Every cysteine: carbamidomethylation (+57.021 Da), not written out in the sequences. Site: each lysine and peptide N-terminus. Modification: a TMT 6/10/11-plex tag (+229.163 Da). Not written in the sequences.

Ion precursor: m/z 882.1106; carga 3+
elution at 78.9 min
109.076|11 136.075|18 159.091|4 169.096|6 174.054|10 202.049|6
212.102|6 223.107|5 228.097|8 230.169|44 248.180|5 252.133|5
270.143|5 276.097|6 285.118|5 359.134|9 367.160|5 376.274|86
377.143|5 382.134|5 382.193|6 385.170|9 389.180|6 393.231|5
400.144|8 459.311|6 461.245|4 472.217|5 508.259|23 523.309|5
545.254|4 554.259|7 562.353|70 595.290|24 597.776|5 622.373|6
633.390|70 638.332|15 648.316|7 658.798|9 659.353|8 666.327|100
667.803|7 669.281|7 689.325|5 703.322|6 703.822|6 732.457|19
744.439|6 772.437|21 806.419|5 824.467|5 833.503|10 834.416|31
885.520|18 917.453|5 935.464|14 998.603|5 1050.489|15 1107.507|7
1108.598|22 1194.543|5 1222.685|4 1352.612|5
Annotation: 136.075 (imm Y), 159.091 (imm W), 169.096 (int(AP)), 230.169 (intact tag), 252.133 (int(PAT-H2O)), 270.143 (int(PAT)), 276.097 (int(GW[+31.9898])), 359.134 (int(GW[+31.9898]T-H2O)), 376.274 (y1), 377.143 (int(GW[+31.9898]T)), 385.170 (int(PATD)), 389.180 (int(LGW[+31.9898])), 393.231 (b1), 508.259 (b2), 562.353 (y2), 595.290 (b3), 633.390 (y3), 638.332 (a4), 648.316 (b4-H2O), 666.327 (b4), 732.457 (y4), 806.419 (a6), 833.503 (y5), 834.416 (b6), 917.453 (b7-H2O), 935.464 (b7), 1050.489 (b8), 1107.507 (b9), 1108.598 (y7), 1194.543 (b10), 1352.612 (b12)
First choice: YDSAPATDGSGTALGW[+31.9898]TVAWK (prob. 90%)
Modified residues: dioxidation on W16
Elemental formula: C113[13C]8H180N26[15N]2O38
Matched intensity: 74%
Backbone bonds with an ion: 16 of 20
Taxon: Streptomyces avidinii

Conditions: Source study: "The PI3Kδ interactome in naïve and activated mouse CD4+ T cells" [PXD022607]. This sample is of Mus musculus origin. Sample details: material: CD4+ T cell blasts; extract: streptavidin affinity purification; mixed: p110δ-AviTag vs control pull-down, unstimulated vs TCR-stimulated. Proteins were digested with trypsin. Recorded with HCD fragmentation (instrument: Q Exactive Plus).